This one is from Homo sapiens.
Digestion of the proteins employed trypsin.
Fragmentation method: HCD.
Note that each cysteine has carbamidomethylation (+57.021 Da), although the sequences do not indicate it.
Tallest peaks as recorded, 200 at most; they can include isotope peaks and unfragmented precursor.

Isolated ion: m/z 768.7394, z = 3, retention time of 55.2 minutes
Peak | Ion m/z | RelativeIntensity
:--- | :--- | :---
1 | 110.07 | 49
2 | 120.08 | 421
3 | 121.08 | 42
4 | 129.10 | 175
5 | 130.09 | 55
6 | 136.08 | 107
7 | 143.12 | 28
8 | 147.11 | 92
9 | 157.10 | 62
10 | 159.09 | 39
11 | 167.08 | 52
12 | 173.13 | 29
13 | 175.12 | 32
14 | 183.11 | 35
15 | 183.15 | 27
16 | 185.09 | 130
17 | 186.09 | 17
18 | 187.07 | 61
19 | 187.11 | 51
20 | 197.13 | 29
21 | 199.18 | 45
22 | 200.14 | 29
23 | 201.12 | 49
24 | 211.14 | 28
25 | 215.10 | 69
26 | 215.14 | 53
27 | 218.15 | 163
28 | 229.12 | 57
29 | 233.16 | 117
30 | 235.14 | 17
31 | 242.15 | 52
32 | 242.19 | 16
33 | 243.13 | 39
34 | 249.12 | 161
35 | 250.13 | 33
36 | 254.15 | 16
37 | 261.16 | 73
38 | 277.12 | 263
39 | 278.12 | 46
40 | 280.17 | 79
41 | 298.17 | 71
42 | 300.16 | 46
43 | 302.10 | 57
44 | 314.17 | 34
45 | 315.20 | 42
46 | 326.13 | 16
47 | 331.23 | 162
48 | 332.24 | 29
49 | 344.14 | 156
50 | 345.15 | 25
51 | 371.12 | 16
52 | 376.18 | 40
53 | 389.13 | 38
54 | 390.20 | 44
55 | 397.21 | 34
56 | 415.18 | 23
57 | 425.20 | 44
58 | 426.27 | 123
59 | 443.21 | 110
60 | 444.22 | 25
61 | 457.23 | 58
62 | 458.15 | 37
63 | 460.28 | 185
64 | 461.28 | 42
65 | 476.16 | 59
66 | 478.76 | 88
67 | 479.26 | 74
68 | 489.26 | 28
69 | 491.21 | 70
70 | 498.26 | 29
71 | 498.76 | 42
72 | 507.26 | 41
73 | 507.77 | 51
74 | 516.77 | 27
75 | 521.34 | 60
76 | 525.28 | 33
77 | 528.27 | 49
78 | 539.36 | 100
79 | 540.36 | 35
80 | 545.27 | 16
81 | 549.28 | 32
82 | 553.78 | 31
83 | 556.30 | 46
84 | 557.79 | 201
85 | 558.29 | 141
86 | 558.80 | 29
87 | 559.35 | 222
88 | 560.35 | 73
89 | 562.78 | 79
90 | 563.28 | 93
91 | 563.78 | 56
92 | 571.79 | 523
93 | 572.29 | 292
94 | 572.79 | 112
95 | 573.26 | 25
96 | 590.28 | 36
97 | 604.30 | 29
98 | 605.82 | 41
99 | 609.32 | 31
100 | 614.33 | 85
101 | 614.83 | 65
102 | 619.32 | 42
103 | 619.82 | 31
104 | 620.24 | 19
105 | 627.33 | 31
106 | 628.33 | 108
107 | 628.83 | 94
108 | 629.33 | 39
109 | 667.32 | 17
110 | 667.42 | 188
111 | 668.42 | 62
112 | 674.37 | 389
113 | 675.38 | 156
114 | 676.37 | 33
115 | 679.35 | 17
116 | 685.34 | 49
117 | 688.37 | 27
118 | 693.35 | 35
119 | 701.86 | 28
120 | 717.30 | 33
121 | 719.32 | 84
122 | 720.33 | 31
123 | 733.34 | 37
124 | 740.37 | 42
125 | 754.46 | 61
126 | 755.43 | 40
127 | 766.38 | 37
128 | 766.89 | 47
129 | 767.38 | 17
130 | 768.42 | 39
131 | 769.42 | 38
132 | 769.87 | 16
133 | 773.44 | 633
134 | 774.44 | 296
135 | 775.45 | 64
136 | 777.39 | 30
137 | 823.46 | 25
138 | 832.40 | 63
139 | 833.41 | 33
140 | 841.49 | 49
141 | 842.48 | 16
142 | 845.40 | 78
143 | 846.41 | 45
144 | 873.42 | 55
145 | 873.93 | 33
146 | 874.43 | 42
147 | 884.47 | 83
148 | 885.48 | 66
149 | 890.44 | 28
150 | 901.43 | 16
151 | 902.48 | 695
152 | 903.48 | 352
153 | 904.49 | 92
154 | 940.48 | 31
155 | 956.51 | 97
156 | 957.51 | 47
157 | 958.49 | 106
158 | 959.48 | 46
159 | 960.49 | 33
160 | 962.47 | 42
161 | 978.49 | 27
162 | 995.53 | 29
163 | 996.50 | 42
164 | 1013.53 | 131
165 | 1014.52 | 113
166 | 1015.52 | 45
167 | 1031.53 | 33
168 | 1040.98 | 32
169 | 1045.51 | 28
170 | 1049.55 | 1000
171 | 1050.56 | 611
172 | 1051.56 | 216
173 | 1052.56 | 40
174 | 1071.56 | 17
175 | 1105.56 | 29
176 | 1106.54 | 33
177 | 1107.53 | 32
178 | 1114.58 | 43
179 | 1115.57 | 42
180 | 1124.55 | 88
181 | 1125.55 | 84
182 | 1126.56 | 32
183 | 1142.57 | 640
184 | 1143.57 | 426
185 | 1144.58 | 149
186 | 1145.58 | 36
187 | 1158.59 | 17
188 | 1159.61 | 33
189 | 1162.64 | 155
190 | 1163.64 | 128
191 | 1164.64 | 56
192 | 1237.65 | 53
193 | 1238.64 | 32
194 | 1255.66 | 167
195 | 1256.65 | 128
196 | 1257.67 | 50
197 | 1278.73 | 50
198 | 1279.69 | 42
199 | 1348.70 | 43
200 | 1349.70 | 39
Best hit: PSIKLQSSDGEIFEVDVEIAK
Chance of being right: 99%
Runners-up: none found
Chemical formula: C102H166N24O36; Species: Homo sapiens; Observed mass: 2303.196 Da
Identified fragments:
1049.55 y9+
902.48 y8+
1142.57 b11+
773.44 y7+
1050.56 y9+ M+1
571.79 b11++
1143.57 b11+ M+1
120.08 imm(F)
674.37 y6+
903.48 y8+ M+1
774.44 y7+ M+1
572.29 b11++ M+1
277.12 internal FE
559.35 y5+
1051.56 y9+ M+2
667.42 b6+
460.28 y4+
129.10 y1-H2O+
1255.66 b12+
218.15 y2+
331.23 y3+
249.12 internal FE-CO
675.38 y6+ M+1
344.14 internal EVD
1162.64 y10+
1144.58 b11+ M+2
1013.53 b10+
185.09 b2+
1163.64 y10+ M+1
1256.65 b12+ M+1
426.27 b4+
233.16 internal IF-CO
572.79 b11++ M+2
443.21 internal EVDV
628.33 b12++
539.36 b5+
956.51 b9+
628.83 b12++ M+1
563.28 b11-H2O++ M+1
147.11 y1+
904.49 y8+ M+2
1124.55 b11-H2O+
478.76 b9++
1125.55 b11-H2O+ M+1
884.47 y8-H2O+
562.78 b11-H2O++
280.17 b3-H2O+
479.26 b9++ M+1
560.35 y5+ M+1
261.16 internal IF
298.17 b3+
491.21 internal FEVD
215.10 internal VD
885.48 y8-H2O+ M+1
775.45 y7+ M+2
668.42 b6+ M+1
157.10 a2+
187.07 internal GE
521.34 b5-H2O+
457.23 internal DVEI
302.10 internal DGE
229.12 internal EV
563.78 b11-H2O++ M+2
130.09 y1-NH3+
215.14 internal EI-CO
1237.65 b12-H2O+
242.15 internal LQ
167.08 b2-H2O+
187.11 internal VD-CO
507.77 b10++ M+1
201.12 y2-NH3+
957.51 b9+ M+1
766.89 b14++ M+1
278.12 internal FE M+1
300.16 internal GEI
390.20 internal EIF
1348.70 y12+
1114.58 a11+
461.28 y4+ M+1
121.08 imm(F) M+1
996.50 b10-NH3+
619.32 b12-H2O++
507.26 b10++
376.18 internal FEV
755.43 y7-H2O+
1052.56 y9+ M+3
243.13 internal EI
629.33 b12++ M+2
1349.70 y12+ M+1
389.13 internal SDGE
766.38 b14++
1145.58 b11+ M+3
540.36 b5+ M+1
693.35 b13-NH3++
314.17 internal VDV
525.28 y9++
250.13 internal FE-CO M+1
1031.53 y9-H2O+
1126.56 b11-H2O+ M+2
619.82 b12-H2O++ M+1
332.24 y3+ M+1
498.26 b10-H2O++
200.14 y2-H2O+
701.86 b13++
978.49 b18-H2O++
345.15 internal EVD M+1
823.46 b8-H2O+
444.22 internal EVDV M+1
242.19 internal IK
326.13 internal EVD-H2O